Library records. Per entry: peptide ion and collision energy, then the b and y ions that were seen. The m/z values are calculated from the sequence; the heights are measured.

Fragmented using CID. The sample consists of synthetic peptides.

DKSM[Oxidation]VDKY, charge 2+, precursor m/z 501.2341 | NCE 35
```text
758.339  100 "y6";
443.721  88 "y7++";
692.292  83 "b6";
478.197  68 "b4";
310.176  63 "y2";
410.697  63 "b7++";
820.387  52 "b7";
182.081  47 "y1";
244.129  39 "b2";
577.265  29 "b5";
425.203  21 "y3";
671.307  17 "y5";
524.271  10 "y4";
331.161  9 "b3";
346.650  8 "b6++";
379.673  6 "y6++";
289.136  3 "b5++";
336.157  2 "y5++";
886.434  1 "y7"
```

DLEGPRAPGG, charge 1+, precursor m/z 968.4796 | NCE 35
```text
853.453  100 "y9";
611.326  73 "y7";
668.336  14 "b6";
739.373  8 "b7";
893.448  6 "b9";
554.305  4 "y6";
740.369  3 "y8";
836.426  1 "b8";
457.252  1 "y5";
301.151  1 "y4";
512.235  1 "b5";
415.182  1 "b4";
358.161  1 "b3"
```

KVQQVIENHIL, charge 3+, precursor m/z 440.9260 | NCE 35
```text
625.330  100 "y5";
595.338  90 "b10++";
583.356  74 "b5";
348.724  67 "b6++";
419.245  33 "y7++";
738.414  31 "y6";
484.288  23 "b4";
292.182  23 "b5++";
413.245  22 "b7++";
369.711  19 "y6++";
496.288  17 "y4";
538.796  8 "b9++";
313.169  6 "y5++";
356.229  5 "b3";
132.102  5 "y1";
696.440  5 "b6";
242.648  5 "b4++";
483.274  5 "y8++";
382.245  4 "y3";
547.304  2 "y9++";
228.171  2 "b2";
470.267  2 "b8++";
245.186  1 "y2";
837.483  1 "y7";
248.648  1 "y4++";
825.483  1 "b7";
178.618  1 "b3++";
965.541  1 "y8";
1076.585  1 "b9"
```

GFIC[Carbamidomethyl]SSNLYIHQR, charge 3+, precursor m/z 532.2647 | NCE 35
```text
639.306  100 "y10++";
695.848  64 "y11++";
559.291  15 "y9++";
515.775  8 "y8++";
318.181  8 "b3";
205.097  7 "b2";
478.212  5 "b4";
472.259  2 "y7++";
440.236  1 "y3";
565.244  1 "b5";
358.696  1 "y5++";
716.384  1 "y5";
415.238  1 "y6++";
710.838  1 "b12++";
652.276  1 "b6";
553.320  1 "y4";
175.119  1 "y1";
303.178  1 "y2";
277.164  1 "y4++";
646.808  1 "b11++";
220.622  1 "y3++";
879.403  1 "b8";
769.383  1 "y12++";
766.319  1 "b7";
1117.575  1 "y9";
1042.466  1 "b9";
152.092  1 "y2++";
943.511  1 "y7";
829.468  1 "y6";
1155.550  1 "b10"
```

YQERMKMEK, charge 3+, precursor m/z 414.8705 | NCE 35
```text
476.241  100 "y7++";
548.749  86 "b8++";
540.270  72 "y8++";
292.129  21 "b2";
147.113  12 "y1";
407.196  9 "y3";
484.228  8 "b7++";
535.291  6 "y4";
836.408  3 "b6";
276.155  3 "y2";
289.140  3 "b4++";
333.669  3 "y5++";
421.172  3 "b3";
577.273  2 "b4";
708.313  2 "b5";
666.331  1 "y5";
951.475  1 "y7";
268.149  1 "y4++";
418.708  1 "b6++";
204.102  1 "y3++";
822.432  1 "y6";
967.449  1 "b7";
411.720  1 "y6++"
```

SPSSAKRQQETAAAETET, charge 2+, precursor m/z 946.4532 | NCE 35
```text
886.924  100 "b17++";
771.879  57 "b15++";
822.403  32 "b16++";
1271.634  24 "b12";
707.358  24 "b14++";
1342.671  21 "b13";
1099.549  18 "b10";
671.839  16 "b13++";
854.411  16 "y16++";
970.506  11 "b9";
1334.618  10 "y12";
1200.597  9 "b11";
1413.708  9 "b14";
810.895  8 "y15++";
714.389  8 "b7";
842.448  7 "b8";
636.321  6 "b12++";
922.400  5 "y9";
692.310  4 "y7";
1542.751  4 "b15";
902.937  4 "y17++";
550.235  4 "y5";
550.278  4 "b10++";
621.273  3 "y6";
1462.713  3 "y13";
793.357  3 "y8";
430.193  3 "b5";
767.379  2 "y14++";
600.802  2 "b11++";
558.288  2 "b6";
667.813  2 "y12++";
350.156  2 "y3";
1533.750  1 "y14";
731.860  1 "y13++";
1620.782  1 "y15";
1050.459  1 "y10";
479.198  1 "y4";
485.757  1 "b9++";
1178.517  1 "y11";
359.156  1 "b4";
1707.814  1 "y16";
1643.798  1 "b16";
272.124  1 "b3"
```

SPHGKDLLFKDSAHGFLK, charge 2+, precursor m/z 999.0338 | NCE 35
```text
906.991  100 "y16++";
925.981  12 "b17++";
838.462  11 "y15++";
759.415  10 "y7";
869.439  6 "b16++";
874.442  5 "y8";
955.518  4 "y17++";
848.462  3 "b8";
464.287  3 "y4";
601.346  3 "y5";
809.951  2 "y14++";
735.378  2 "b7";
622.294  1 "b6";
672.383  1 "y6";
767.394  1 "b14++";
795.905  1 "b15++";
1002.537  1 "y9";
407.265  1 "y3";
745.904  1 "y13++";
507.267  1 "b5";
379.172  1 "b4";
322.151  1 "b3";
698.865  1 "b13++";
562.317  1 "b10++";
688.390  1 "y12++";
663.346  1 "b12++";
575.306  1 "y10++"
```

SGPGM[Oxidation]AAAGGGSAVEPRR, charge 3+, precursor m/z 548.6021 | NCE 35
```text
599.818  100 "y13++";
564.299  56 "y12++";
701.846  45 "y15++";
528.781  44 "y11++";
673.336  37 "y14++";
493.262  27 "y10++";
750.373  21 "y16++";
428.273  16 "y3";
517.208  8 "b6";
446.170  7 "b5";
557.315  7 "y4";
464.752  6 "y9++";
214.640  6 "y3++";
735.344  3 "b17++";
364.214  3 "y6++";
299.135  3 "b4";
659.282  3 "b8";
588.245  3 "b7";
436.241  3 "y8++";
928.496  3 "y9";
656.384  3 "y5";
727.421  2 "y6";
773.325  2 "b10";
175.119  1 "y1";
242.114  1 "b3";
716.303  1 "b9";
407.730  1 "y7++";
778.884  1 "y17++";
871.474  1 "y8";
1216.526  1 "b15";
279.161  1 "y4++";
988.415  1 "b13";
331.220  1 "y2";
1198.629  1 "y13";
917.378  1 "b12";
830.346  1 "b11";
166.114  1 "y2++";
1087.484  1 "b14";
814.453  1 "y7";
985.517  1 "y10"
```

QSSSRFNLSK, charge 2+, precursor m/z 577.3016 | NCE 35
```text
504.249  100 "b9++";
1007.490  95 "b9";
920.458  85 "b8";
1025.537  62 "y9";
234.145  51 "y2";
513.272  45 "y9++";
938.505  30 "y8";
216.098  25 "b2";
807.374  23 "b7";
608.340  23 "y5";
469.756  20 "y8++";
347.169  19 "b6++";
347.229  19 "y3";
851.473  18 "y7";
461.272  17 "y4";
460.733  13 "b8++";
764.441  10 "y6";
693.331  9 "b6";
426.240  8 "y7++";
404.191  5 "b7++";
382.724  4 "y6++";
303.130  3 "b3";
390.162  2 "b4"
```

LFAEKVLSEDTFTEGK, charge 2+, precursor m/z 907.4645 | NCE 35
```text
1126.526  100 "y10";
1013.442  93 "y9";
1225.595  73 "y11";
801.487  52 "b7";
688.403  44 "b6";
682.341  27 "y6";
926.410  22 "y8";
1353.690  21 "y12";
1132.589  20 "b10";
797.368  19 "y7";
777.388  17 "y14++";
888.519  15 "b8";
461.239  14 "b4";
1610.795  13 "b14";
589.334  11 "b5";
1017.562  10 "b9";
741.870  10 "y13++";
677.348  9 "y12++";
434.225  9 "y4";
850.923  8 "y15++";
1481.752  8 "b13";
1380.705  7 "b12";
1482.732  6 "y13";
581.293  5 "y5";
333.177  5 "y3";
332.197  4 "b3";
834.412  4 "b15++";
1553.769  3 "y14";
1233.636  3 "b11";
1667.816  3 "b15";
261.160  1 "b2";
617.322  1 "b11++";
507.225  1 "y9++"
```

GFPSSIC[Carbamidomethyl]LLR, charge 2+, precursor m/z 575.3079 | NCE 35
```text
473.263  100 "y8++";
945.519  6 "y8";
561.318  5 "y4";
975.497  3 "b9";
761.434  2 "y6";
674.402  2 "y5";
848.466  2 "y7";
589.298  2 "b6";
288.203  1 "y2";
476.214  1 "b5";
205.097  1 "b2";
862.413  1 "b8";
401.287  1 "y3";
302.150  1 "b3";
175.119  1 "y1";
749.329  1 "b7";
389.182  1 "b4";
424.737  1 "y7++";
381.221  1 "y6++"
```

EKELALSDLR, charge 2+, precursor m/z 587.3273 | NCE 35
```text
288.203  100 "y2";
886.452  82 "b8";
916.510  50 "y8";
674.383  40 "y6";
603.346  38 "y5";
787.467  34 "y7";
490.262  30 "y4";
522.806  15 "y9++";
387.187  12 "b3";
403.230  10 "y3";
571.309  9 "b5";
500.271  8 "b4";
684.393  7 "b6";
258.145  6 "b2";
771.425  4 "b7";
175.119  3 "y1";
999.536  2 "b9";
286.158  1 "b5++";
386.216  1 "b7++";
1044.605  1 "y9";
394.237  1 "y7++"
```